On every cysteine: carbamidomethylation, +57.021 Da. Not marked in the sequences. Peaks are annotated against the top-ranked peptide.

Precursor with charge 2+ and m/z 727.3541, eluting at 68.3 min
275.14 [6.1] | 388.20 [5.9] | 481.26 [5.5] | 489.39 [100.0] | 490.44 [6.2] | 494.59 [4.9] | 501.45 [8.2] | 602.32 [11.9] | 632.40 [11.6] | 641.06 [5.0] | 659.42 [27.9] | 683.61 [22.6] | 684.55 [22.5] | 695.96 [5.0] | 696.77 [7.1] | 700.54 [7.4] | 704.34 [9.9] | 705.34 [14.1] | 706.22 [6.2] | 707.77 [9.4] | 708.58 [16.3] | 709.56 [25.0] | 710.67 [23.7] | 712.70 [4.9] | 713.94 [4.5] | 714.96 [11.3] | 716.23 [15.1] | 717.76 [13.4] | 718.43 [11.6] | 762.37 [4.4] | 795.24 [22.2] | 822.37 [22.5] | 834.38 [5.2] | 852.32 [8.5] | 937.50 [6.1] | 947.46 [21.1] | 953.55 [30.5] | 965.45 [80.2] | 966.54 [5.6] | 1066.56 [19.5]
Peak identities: 489.39 -> y4, 602.32 -> y5, 659.42 -> y6, 822.37 -> y7, 953.55 -> y8, 1066.56 -> y9, 275.14 -> b3, 388.20 -> b4, 501.45 -> b5, 632.40 -> b6, 795.24 -> b7, 852.32 -> b8, 965.45 -> b9, 834.38 -> b8-H2O, 947.46 -> b9-H2O, 937.50 -> a9, 718.43 -> p-H2O(2+), 490.44 -> y4+i, 966.54 -> b9+i
ID: CGGLLMYGIPNMK (0.99)
Modified residues: only the fixed ones
Theoretical neutral mass: 1452.6927 Da
Error: +0.6 ppm
Backbone bonds with an ion: 7 of 12
Protein match: Glutamate synthase [NADH] (GLT1, Q12680)
Position in protein: 1817-1829
Measured neutral mass: 1452.694 Da

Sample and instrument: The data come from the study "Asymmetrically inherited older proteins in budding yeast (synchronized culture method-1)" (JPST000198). Sample: Saccharomyces cerevisiae. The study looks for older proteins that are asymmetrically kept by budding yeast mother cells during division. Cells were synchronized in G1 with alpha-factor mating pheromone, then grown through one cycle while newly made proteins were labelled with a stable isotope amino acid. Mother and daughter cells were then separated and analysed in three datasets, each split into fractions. The sample: material: daughter cells; treatment: alpha-factor synchronization; time: one cell cycle after G1 release; fraction: fraction 18. The peptides result from digestion with trypsin. Measurements were performed with LTQ Orbitrap as the instrument. Fragment masses are of low resolution, good to about 0.5 m/z.